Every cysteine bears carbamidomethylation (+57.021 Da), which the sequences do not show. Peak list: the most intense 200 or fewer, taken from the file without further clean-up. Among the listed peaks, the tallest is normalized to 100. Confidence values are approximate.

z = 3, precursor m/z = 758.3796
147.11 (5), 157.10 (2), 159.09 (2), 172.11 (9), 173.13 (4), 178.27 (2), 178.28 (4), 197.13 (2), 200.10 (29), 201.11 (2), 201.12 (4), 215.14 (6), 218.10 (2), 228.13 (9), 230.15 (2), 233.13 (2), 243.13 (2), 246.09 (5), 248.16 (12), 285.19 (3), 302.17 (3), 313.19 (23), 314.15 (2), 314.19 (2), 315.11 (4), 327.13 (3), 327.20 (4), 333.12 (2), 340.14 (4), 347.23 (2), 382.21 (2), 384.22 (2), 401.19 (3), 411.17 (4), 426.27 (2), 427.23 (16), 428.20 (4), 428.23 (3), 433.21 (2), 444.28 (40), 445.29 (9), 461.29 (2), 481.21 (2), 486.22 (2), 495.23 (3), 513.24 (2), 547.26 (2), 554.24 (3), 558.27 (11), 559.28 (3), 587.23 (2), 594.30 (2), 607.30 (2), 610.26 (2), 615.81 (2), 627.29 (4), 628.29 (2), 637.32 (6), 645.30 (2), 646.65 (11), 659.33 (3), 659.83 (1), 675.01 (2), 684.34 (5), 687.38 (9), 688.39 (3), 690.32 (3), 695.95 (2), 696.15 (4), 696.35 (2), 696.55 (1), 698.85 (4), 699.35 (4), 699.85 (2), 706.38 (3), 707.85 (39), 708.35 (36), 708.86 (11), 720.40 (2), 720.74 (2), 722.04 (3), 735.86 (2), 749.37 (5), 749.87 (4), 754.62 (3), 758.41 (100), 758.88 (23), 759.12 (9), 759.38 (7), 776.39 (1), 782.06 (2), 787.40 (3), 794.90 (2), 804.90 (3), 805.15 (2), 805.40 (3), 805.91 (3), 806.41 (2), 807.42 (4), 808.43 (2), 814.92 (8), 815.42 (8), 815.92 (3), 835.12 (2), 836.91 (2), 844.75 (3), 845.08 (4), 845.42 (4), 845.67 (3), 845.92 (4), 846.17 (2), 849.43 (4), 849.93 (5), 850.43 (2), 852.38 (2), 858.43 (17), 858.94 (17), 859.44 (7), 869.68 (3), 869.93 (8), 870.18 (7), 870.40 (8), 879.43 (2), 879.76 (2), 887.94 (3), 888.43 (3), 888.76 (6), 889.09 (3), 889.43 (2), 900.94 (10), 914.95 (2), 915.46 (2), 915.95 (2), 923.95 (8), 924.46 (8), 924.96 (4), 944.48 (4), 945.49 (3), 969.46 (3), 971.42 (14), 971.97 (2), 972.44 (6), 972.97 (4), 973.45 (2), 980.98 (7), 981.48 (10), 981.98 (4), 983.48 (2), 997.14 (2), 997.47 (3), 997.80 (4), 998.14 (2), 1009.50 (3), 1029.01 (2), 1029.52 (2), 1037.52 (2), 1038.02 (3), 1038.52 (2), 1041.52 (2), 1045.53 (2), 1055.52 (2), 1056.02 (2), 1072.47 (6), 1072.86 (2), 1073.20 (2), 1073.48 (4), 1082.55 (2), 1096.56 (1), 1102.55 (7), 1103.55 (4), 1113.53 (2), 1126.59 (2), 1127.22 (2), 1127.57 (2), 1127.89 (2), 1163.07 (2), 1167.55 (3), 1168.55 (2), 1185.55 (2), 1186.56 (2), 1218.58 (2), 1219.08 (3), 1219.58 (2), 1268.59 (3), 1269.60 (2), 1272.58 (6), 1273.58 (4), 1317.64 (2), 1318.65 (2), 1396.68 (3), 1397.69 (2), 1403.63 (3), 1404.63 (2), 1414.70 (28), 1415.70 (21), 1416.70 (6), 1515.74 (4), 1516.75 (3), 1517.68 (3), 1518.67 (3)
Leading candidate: (carb)-GVLNMSLTPSQGTHTFDPVTK, 0.90
Mods: carbamylation on the N-terminus | Calculated monoisotopic mass: 2272.1158 Da | Precursor mass error: +0.5 ppm | Matched intensity: 54% | Bond coverage: 18 of 20 | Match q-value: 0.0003 | Measured neutral mass: 2272.117 Da
Annotation:
147.11	y1
248.16	y2
347.23	y3
444.28	y4
706.38	y6
807.42	y7
944.48	y8
1045.53	y9
1102.55	y10
615.81	y11 2+
1317.64	y12
659.33	y12 2+
1414.70	y13
707.85	y13 2+
1515.74	y14
814.92	y15 2+
858.43	y16 2+
923.95	y17 2+
980.98	y18 2+
1037.52	y19 2+
200.10	b2
313.19	b3
427.23	b4
558.27	b5
645.30	b6
230.15	y2-H2O
426.27	y4-H2O
607.30	y11-NH3 2+
1396.68	y13-H2O
698.85	y13-H2O 2+
749.37	y14-H2O 2+
849.43	y16-H2O 2+
914.95	y17-H2O 2+
971.97	y18-H2O 2+
1029.01	y19-NH3 2+
627.29	b6-H2O
172.11	a2
285.19	a3
173.13	int(SL-CO)
197.13	int(PV)
201.12	int(SL)
215.14	int(LT)
218.10	int(NM-CO)
228.13	int(LN)
246.09	int(NM)
302.17	int(SLT)
315.11	int(NMS-H2O)
327.20	int(VLN)
333.12	int(NMS)
433.21	int(MSLT)
201.11	b2 13C
314.19	b3 13C
428.23	b4 13C
445.29	y4 13C
559.28	b5 13C
659.83	y12 2+ 13C
699.35	y13-H2O 2+ 13C
699.85	y13-H2O 2+ 13C2
708.35	y13 2+ 13C
708.86	y13 2+ 13C2
749.87	y14-H2O 2+ 13C
808.43	y7 13C
815.42	y15 2+ 13C
815.92	y15 2+ 13C2
849.93	y16-H2O 2+ 13C
850.43	y16-H2O 2+ 13C2
858.94	y16 2+ 13C
859.44	y16 2+ 13C2
915.46	y17-H2O 2+ 13C
915.95	y17-H2O 2+ 13C2
924.46	y17 2+ 13C
924.96	y17 2+ 13C2
945.49	y8 13C
981.48	y18 2+ 13C
981.98	y18 2+ 13C2
1038.02	y19 2+ 13C
1038.52	y19 2+ 13C2
1103.55	y10 13C
1318.65	y12 13C
1397.69	y13-H2O 13C
1415.70	y13 13C
1416.70	y13 13C2
1516.75	y14 13C

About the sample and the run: Species in the dataset: Homo sapiens and Mus musculus. Recorded for this sample: genotype: JMJD5 catalytically dead mutant. The peptides come from proteins digested with trypsin. How were the spectra acquired? On Orbitrap Fusion Lumos, using HCD.